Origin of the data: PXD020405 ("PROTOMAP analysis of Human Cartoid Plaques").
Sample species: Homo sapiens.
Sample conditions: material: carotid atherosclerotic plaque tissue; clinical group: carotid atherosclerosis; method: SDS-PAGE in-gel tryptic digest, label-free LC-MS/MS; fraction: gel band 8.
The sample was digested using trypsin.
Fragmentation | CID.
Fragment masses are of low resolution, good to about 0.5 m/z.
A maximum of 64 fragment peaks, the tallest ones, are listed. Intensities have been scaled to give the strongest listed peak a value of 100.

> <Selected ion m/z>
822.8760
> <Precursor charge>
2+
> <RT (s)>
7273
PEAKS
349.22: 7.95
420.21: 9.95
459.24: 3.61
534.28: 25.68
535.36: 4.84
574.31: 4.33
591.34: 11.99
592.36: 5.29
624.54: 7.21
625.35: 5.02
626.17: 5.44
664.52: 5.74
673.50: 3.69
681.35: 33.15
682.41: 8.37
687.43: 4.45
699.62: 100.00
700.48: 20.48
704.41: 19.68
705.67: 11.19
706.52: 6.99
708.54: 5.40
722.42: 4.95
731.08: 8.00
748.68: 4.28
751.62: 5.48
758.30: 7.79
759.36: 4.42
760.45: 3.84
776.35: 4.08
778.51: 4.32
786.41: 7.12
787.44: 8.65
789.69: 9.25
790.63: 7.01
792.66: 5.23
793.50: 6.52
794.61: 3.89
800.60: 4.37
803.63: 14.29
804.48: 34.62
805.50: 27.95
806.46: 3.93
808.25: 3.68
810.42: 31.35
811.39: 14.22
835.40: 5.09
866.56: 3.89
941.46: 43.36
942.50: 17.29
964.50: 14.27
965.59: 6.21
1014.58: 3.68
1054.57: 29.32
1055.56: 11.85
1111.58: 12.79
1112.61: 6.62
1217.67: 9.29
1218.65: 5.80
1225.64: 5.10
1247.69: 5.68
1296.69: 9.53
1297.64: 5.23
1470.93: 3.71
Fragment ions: {"349.22": "y2", "420.21": "y3", "534.28": "y4", "535.36": "y4 13C", "574.31": "b5-NH3", "591.34": "b5", "592.36": "b5 13C", "673.50": "y10++", "681.35": "y5", "682.41": "y5 13C", "687.43": "b6-NH3", "704.41": "b6", "731.08": "y11++", "787.44": "y12++", "810.42": "y6", "811.39": "y6 13C", "835.40": "b7", "941.46": "y7", "942.50": "y7 13C", "964.50": "b8", "965.59": "b8 13C", "1054.57": "y8", "1055.56": "y8 13C", "1111.58": "b9", "1112.61": "b9 13C", "1217.67": "y9", "1218.65": "y9 13C", "1225.64": "b10", "1296.69": "b11", "1297.64": "b11 13C"}
Best candidate: ALDQYLMEFNAC[Propionamide]R
Reliability: probable
Modified residues: propionamide on C12 | Molecular formula: C71H109N19O22S2 | Theoretical neutral mass: 1643.7436 Da | Precursor error: -3.7 ppm | Explained intensity: 52% | Bonds covered: 11 of 12 | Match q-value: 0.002 | Protein's organism: Homo sapiens | Order not fixed by the main ion series: C12-R13